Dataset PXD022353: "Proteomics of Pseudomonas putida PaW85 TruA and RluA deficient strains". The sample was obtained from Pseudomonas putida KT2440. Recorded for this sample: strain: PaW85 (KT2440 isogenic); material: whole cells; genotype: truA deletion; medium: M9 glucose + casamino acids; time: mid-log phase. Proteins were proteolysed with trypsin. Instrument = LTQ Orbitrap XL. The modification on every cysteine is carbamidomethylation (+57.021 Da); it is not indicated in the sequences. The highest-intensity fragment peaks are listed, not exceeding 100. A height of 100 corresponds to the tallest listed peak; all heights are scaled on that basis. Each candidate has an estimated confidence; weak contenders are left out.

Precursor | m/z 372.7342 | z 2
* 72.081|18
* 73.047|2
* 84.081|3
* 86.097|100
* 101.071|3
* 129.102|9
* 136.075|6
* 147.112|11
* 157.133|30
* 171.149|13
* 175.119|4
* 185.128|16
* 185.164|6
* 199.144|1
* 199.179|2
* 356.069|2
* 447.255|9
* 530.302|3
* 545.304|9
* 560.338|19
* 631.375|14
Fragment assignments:
84.081  K-NH3 immonium
86.097  L/I immonium
101.071  Q immonium
129.102  y(1)-H2O
147.112  y(1)
157.133  a(2)
185.128  b(2)
447.255  y(4)
560.338  y(5)
631.375  y(6)
Possible sequences:
- LALTQAK (fairly high)
Intensity explained: 77%
Bond coverage: 4 of 6
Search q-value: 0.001
Protein's organism: Pseudomonas putida
Order not fixed by the main ion series: T4-A6